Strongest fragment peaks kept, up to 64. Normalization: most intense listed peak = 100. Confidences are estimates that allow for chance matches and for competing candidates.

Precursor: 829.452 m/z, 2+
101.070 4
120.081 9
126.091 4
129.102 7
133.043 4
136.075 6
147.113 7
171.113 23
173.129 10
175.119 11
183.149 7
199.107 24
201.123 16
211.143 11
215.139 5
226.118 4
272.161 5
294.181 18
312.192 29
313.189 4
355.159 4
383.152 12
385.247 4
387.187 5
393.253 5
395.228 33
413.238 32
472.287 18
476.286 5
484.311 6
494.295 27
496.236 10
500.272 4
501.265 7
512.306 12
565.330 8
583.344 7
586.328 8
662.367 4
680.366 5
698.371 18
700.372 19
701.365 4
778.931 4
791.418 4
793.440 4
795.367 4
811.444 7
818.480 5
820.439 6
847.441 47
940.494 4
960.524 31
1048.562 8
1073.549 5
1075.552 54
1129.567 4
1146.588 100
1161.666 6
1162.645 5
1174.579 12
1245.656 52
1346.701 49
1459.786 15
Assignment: TPLTVADIFNNPTVR
Probability correct: 99%
Calculated mass: 1656.8835 Da; Bonds covered: 12 of 14; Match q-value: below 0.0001
Fragment matches: y1 175.119, y4 472.287, y5 586.328, y6 700.372, y7 847.441, y8 960.524, y9 1075.552, y10 1146.588, y11 1245.656, y12 1346.701, y13 1459.786, y14(2+) 778.931, b2 199.107, b3 312.192, b4 413.238, b5 512.306, b6 583.344, b7 698.371, y10-NH3 1129.567, b3-H2O 294.181, b4-H2O 395.228, b5-H2O 494.295, b6-H2O 565.330, b7-H2O 680.366, b8-H2O 793.440, a2 171.113, a4 385.247, a5 484.311, precursor-H2O(2+) 820.439, internal TV-CO 173.129, internal PL-CO 183.149, internal TV 201.123, internal PL 211.143, internal LT 215.139, internal TVA 272.161, internal TVAD 387.187, imm. F 120.081

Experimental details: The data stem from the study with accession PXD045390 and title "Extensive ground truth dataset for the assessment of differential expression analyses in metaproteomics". enzyme=trypsin. These are HCD spectra acquired on Orbitrap Exploris 480.